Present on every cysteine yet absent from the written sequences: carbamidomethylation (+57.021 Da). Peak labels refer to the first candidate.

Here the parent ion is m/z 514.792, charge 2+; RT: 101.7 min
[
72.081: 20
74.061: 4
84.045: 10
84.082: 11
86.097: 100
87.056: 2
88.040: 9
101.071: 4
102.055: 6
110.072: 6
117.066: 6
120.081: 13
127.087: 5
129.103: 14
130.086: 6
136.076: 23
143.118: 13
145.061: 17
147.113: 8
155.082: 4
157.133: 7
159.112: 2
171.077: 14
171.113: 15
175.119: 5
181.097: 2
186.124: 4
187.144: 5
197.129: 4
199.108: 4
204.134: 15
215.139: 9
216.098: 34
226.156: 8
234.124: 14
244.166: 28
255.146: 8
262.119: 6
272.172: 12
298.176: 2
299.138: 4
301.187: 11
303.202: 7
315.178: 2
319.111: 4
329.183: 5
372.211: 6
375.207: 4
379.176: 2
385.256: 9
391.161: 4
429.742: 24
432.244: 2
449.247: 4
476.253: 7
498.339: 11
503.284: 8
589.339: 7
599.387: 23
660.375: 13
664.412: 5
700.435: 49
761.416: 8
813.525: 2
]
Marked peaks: 74.061 immonium T; 84.082 immonium K-NH3; 86.097 immonium L/I; 129.103 y1-H2O+; 130.086 y1-NH3+; 143.118 a2+; 147.113 y1+; 171.113 b2+; 226.156 y2-H2O+; 244.166 y2+; 372.211 y7-H2O++; 375.207 y3+; 429.742 y8++; 449.247 y9-H2O++; 476.253 y4+; 589.339 y5+; 660.375 y6+
Top candidate: IGPTALTMPK - confident
Monoisotopic mass: 1027.5736 Da
Explained intensity: 39%
Cleavages seen: 7 of 9
Protein match: Malate:quinone oxidoreductase (mqo, O24913)
Location: 286-295
Residues whose order the peaks leave open: I1-G2, P3-T4

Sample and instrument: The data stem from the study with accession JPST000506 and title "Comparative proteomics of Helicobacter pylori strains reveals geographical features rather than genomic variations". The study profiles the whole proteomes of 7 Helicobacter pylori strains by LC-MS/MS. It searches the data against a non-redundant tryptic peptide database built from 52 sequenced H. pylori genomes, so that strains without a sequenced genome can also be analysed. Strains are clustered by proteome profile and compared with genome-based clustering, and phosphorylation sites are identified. The sample: organism: Helicobacter pylori. The protease here was trypsin.